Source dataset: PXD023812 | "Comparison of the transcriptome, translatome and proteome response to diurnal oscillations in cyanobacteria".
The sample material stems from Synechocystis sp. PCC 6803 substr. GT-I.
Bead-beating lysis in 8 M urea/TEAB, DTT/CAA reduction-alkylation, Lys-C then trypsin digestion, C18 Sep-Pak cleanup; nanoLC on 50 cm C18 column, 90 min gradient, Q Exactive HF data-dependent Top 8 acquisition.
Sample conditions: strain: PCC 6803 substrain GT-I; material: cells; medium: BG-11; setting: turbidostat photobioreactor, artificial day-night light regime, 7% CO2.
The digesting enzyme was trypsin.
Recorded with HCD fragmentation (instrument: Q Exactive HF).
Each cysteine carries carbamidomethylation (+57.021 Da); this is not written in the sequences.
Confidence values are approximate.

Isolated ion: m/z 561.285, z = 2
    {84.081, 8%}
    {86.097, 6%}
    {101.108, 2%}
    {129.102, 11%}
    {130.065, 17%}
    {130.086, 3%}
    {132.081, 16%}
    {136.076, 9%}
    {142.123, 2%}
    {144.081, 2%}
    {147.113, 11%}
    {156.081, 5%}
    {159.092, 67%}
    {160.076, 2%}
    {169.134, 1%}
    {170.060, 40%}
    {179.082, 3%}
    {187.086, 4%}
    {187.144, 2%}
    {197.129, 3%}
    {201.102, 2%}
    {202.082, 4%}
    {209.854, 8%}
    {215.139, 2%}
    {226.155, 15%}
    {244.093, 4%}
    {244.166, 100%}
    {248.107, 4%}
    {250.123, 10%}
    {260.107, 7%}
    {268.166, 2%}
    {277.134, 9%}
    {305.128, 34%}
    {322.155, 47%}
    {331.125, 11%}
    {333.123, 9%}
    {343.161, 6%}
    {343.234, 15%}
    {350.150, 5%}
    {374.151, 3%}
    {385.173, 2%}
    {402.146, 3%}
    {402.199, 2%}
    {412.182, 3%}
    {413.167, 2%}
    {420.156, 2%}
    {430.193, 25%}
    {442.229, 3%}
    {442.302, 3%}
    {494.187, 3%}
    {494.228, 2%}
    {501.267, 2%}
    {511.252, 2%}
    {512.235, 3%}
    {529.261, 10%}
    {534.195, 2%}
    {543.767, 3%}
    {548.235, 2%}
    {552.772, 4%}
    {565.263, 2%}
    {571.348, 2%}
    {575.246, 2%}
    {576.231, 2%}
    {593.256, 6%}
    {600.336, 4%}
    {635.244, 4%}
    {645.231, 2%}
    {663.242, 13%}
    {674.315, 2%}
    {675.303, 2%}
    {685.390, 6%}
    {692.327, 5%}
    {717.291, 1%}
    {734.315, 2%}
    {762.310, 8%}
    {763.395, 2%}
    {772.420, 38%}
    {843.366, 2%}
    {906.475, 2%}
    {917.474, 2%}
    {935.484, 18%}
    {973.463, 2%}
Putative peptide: WYSNEVVPK [near certain]
Chemical formula: C53H76N12O15; Theoretical neutral mass: 1120.5553 Da; Cleavages seen: 8 of 8; Observed mass: 1120.555 Da; Order not shown by the fragments: none
Ion assignments: {"y2": 244.166, "imm. W": 159.092, "a2": 322.155, "y7": 772.420, "int(SNEV)": 430.193, "y8": 935.484, "y3": 343.234, "y2-H2O": 226.155, "b5-NH3": 663.242, "int(SNE)": 331.125, "y1": 147.113, "y1-H2O": 129.102, "imm. Y": 136.076, "imm. K-NH3": 84.081, "b6-NH3": 762.310, "int(NEV)": 343.161, "y6": 685.390, "b2": 350.150, "int(NE)": 244.093, "int(SN)": 202.082, "precursor-NH3^2": 552.772, "y4": 442.302, "y1-NH3": 130.086, "int(VP)": 197.129, "int(YSNE)": 494.187, "int(NEVV)": 442.229, "y5": 571.348, "b4-NH3": 534.195, "imm. K": 101.108, "y8-H2O": 917.474, "int(VP-CO)": 169.134}